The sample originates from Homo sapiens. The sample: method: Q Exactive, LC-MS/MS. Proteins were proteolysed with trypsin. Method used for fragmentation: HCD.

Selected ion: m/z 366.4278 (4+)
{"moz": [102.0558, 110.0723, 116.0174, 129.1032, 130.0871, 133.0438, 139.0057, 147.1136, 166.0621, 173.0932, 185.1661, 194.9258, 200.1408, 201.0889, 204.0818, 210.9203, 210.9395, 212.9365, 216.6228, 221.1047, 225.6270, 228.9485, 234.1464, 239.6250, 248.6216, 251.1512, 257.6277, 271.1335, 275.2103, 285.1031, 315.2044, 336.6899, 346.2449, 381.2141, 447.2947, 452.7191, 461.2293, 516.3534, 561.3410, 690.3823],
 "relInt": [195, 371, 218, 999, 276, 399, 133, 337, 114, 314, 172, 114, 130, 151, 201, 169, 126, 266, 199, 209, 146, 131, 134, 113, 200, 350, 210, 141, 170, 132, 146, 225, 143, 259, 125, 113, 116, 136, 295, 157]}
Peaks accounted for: 102.0558 imm E, 110.0723 imm H, 129.1032 y1-18, 130.0871 y1-17, 133.0438 imm C(cam), 147.1136 y1, 251.1512 b2, 275.2103 y2, 336.6899 y6-18(2+), 346.2449 y3, 381.2141 y7(2+), 447.2947 y4, 452.7191 y8-17(2+), 461.2293 y8(2+), 561.3410 y5, 690.3823 y6
Top candidate: IHM[Oxidation]GSC[Carbamidomethyl]AENTAKK
P(correct): 0.99
Modified residues: oxidation on M3 and carbamidomethylation on C6
Elemental formula: C58H99N19O21S2
Intensity explained: 53%
Source protein: Acetyl-CoA acetyltransferase, mitochondrial (ACAT1, P24752)
Position in protein: 191-203
Organism: Homo sapiens
Precursor neutral mass: 1461.682 Da